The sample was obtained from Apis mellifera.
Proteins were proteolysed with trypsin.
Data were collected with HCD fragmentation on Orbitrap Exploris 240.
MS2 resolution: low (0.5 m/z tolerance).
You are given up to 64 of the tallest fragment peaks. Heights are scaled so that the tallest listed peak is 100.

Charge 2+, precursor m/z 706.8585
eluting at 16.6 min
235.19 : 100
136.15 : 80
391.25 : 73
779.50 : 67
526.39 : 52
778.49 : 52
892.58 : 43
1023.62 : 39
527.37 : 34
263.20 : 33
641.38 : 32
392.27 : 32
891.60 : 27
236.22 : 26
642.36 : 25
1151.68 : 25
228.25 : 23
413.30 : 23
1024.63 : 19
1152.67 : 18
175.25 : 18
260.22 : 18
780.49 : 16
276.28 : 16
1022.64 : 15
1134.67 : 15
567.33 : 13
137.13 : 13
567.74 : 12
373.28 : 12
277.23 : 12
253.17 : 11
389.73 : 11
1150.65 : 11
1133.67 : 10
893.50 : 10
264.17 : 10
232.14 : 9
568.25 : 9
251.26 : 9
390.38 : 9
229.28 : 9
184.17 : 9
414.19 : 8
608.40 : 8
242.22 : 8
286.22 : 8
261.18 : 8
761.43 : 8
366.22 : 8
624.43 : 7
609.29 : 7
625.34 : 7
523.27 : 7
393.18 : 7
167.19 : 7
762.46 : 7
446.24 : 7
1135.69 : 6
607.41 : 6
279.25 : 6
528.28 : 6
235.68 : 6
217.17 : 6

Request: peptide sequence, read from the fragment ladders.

Precursor m/z 706.8585, charge 2+, neutral mass 1411.702 Da.

The y-ion series, read from the C-terminus, with a start of 19.018 (water plus a proton):
y1 175.25: +156.23 = R
y2 276.28: +101.03 = T
y3 413.30: +137.02 = H
y4 526.39: +113.09 = L/I
y5 641.38: +114.99 = D
y6 778.49: +137.11 = H
y7 891.60: +113.11 = L/I
y8 1022.64: +131.04 = M
y9 1150.65: +128.01 = K/Q
The last y ion falls 262.06 short of MH+, which corresponds to a mass that would fit D + F, or D + M(+15.99), or M + M, or V + Y

b ladder, read from the N-terminal end, beginning with a proton (1.007):
b2 263.20: +262.19 = a mass that would fit D + F, or D + M(+15.99), or M + M, or V + Y
b3 391.25: +128.05 = K/Q

Partial sequence: [gap 262.19](K/Q)MLHDLHTR. L is written for L/I.

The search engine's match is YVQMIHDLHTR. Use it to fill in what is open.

- YV: calculated 262.132, observed 262.19
Peptide mass: 1411.703 Da (calculated).

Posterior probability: 99%
Annotation:
y1	175.25
a2	235.19
b2	263.20
y2	276.28
b3-18	373.28
y6^2+	389.73
b3	391.25
y3	413.30
y3 isotope	414.19
y7^2+	446.24
y4	526.39
a5	607.41
y5-17	624.43
y5	641.38
y6-17	761.43
y6	778.49
y7	891.60
y8	1022.64
y9-17	1133.67
y9	1150.65